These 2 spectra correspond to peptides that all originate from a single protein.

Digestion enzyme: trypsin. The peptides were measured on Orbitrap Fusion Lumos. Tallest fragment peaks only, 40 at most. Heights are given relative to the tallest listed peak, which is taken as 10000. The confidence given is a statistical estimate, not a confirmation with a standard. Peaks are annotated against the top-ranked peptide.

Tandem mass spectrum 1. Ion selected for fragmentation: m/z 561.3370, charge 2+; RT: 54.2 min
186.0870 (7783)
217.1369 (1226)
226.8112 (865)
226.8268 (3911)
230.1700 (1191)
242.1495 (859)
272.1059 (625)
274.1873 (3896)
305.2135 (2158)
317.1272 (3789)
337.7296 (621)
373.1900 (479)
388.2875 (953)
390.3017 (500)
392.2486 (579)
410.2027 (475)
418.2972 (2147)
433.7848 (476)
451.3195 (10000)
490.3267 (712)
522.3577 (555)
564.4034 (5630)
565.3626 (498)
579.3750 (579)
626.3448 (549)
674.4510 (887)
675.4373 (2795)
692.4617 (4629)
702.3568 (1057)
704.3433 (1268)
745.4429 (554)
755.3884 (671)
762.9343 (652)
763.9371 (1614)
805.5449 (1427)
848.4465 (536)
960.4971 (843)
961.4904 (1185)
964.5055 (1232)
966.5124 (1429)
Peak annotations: 451.3195: y1; 564.4034: y2; 692.4617: y3; 805.5449: y4; 186.0870: b2; 317.1272: b3; 674.4510: y3-H2O; 675.4373: y3-NH3; 242.1495: int. IQ; 373.1900: int. QMI; 305.2135: tag ion
Top candidate: GQMIQLK(tmtpro) (0.99)

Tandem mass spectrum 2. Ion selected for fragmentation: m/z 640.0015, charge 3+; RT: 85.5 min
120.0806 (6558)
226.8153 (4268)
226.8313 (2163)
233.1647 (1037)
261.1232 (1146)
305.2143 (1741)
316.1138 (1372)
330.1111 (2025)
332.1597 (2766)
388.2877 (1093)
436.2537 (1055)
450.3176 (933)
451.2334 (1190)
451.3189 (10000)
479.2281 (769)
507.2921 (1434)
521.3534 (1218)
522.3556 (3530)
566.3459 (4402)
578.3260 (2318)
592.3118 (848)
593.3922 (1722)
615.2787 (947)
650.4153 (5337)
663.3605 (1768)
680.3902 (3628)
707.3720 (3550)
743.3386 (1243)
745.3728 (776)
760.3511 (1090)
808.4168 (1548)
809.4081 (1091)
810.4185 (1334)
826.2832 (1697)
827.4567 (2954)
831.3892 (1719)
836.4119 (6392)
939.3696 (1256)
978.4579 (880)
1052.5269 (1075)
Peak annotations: 451.3189: y1; 566.3459: y2; 680.3902: y3; 827.4567: y4; 760.3511: b7; 831.3892: b8; 978.4579: b9; 663.3605: y3-NH3; 316.1138: int. AED; 332.1597: int. APY; 479.2281: int. PYAF; 592.3118: int. PYAFL; 120.0806: immonium F; 305.2143: tag ion
Top candidate: IAEDAPYAFLFNDK(tmtpro) (0.99)

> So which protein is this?
ABC-type Dipeptide transport protein, periplasmic (dppA, Q6MQU9).

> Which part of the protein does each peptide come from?
GQMIQLK (202-208), IAEDAPYAFLFNDK (496-509).

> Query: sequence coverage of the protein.
Together they cover 21 out of 540 residues (4%).